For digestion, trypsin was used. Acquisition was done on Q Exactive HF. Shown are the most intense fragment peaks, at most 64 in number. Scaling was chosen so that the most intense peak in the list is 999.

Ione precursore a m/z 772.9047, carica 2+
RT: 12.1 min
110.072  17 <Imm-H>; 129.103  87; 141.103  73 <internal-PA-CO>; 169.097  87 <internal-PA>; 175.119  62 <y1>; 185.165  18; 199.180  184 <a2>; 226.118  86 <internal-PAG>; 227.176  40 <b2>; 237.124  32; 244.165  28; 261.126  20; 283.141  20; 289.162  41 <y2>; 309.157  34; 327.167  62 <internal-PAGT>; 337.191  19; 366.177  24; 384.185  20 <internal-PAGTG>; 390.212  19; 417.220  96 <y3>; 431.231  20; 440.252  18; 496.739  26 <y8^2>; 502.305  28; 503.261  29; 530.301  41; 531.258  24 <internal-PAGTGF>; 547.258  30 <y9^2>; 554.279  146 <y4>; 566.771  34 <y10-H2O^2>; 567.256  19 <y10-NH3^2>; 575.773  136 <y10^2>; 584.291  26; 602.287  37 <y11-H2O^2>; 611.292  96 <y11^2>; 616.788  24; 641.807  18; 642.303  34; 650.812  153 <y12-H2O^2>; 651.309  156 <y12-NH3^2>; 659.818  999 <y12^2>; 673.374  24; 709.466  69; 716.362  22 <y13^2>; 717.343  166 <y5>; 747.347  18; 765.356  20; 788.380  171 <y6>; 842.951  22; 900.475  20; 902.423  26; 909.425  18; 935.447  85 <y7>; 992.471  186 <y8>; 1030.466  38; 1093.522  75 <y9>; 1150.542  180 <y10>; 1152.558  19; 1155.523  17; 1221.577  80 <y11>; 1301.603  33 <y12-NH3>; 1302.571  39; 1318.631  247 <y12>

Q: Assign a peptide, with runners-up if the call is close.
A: LIPAGTGFAYHQNR [very strong]

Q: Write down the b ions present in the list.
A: b2.

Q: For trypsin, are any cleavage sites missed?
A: Zero missed sites.